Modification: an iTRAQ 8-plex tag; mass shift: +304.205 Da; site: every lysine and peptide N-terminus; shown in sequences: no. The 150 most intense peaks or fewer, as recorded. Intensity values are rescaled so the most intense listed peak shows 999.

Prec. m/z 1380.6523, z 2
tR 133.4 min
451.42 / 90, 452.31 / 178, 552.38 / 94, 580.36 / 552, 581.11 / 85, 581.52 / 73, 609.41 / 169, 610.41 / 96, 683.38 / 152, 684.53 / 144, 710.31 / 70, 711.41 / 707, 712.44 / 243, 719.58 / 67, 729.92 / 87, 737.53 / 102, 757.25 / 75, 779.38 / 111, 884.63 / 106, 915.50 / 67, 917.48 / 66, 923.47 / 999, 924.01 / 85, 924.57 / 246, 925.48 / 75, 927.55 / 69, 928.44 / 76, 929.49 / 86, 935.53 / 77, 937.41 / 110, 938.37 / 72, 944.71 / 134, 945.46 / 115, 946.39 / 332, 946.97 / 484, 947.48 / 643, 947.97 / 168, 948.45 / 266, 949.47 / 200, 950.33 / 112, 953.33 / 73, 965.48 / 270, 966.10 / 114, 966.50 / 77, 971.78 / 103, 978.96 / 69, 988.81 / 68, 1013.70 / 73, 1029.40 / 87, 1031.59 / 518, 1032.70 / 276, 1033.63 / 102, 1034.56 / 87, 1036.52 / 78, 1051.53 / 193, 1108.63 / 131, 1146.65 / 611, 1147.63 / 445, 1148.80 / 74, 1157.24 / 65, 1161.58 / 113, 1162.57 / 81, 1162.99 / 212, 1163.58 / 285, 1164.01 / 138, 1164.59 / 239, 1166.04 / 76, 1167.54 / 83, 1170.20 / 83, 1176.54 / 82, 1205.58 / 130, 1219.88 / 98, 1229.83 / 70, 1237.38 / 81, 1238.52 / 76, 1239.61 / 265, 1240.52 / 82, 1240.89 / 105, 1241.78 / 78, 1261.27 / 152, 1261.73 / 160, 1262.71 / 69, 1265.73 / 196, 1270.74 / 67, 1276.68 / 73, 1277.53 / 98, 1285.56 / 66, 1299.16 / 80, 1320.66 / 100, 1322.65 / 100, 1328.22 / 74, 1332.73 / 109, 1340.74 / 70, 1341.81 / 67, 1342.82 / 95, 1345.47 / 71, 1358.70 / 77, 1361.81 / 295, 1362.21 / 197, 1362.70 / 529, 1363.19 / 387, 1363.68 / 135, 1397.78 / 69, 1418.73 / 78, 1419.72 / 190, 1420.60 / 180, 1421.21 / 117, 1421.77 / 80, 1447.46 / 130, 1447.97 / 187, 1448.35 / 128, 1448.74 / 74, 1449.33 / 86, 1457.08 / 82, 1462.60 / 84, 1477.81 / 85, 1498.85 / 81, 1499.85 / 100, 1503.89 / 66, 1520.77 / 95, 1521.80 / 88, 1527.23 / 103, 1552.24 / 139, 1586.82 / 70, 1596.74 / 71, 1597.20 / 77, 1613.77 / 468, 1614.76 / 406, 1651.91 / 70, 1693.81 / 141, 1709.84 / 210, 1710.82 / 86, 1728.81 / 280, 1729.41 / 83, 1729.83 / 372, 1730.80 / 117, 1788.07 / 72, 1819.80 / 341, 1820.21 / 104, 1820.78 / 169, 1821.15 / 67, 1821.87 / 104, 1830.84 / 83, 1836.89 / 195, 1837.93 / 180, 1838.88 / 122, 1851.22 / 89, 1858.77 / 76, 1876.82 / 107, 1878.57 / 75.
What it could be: no reliable match
Measured neutral mass: 2759.290 Da

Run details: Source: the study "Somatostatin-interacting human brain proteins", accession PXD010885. The biological source of the sample is Homo sapiens. Experimental condition: material: brain frontal lobe extract; clinical group: non-dementia postmortem; extract: streptavidin affinity capture eluate with biotinylated somatostatin peptide baits; mixed baits: SST28, SST14, SST14Δ7–10 control. The proteins underwent trypsin digestion. Mass spectrometer: Orbitrap Fusion ETD. Fragmentation method: CID. Low-resolution MS/MS; allow 0.5 m/z on fragment masses.